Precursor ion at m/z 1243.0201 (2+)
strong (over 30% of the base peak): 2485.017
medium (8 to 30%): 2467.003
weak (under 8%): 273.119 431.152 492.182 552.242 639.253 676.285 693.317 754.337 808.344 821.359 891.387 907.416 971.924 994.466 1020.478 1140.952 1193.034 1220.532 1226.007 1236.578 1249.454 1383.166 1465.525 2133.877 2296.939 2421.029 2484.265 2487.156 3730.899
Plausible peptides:
- TSYNLNDVLSEMGM[Oxidation]TNM[Oxidation]FDDR [0.35]
- TSYNLNDVLSEM[Oxidation]GM[Oxidation]TNMFDDR [0.25]
- TSYNLNDVLSEM[Oxidation]GMTNM[Oxidation]FDDR [0.25]
The fragments leave the site open.
Source protein: Thyroxine-binding globulin (LOC116057271, A0A8D0DEB0) | Observed mass: 2484.026 Da
Fragment matches, assuming the first: y2-NH3 273.119 | y4 552.242 | b6-NH3 676.285 | b6 693.317 | b7 808.344 | b8 907.416 | b11 1236.578 | y10 1249.454 | y12 1465.525 | y18 2133.877 | y19 2296.939 | precursor 2485.017

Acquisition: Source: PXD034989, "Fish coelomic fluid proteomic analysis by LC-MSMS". Enzyme: trypsin. The instrument in this experiment was timsTOF Pro.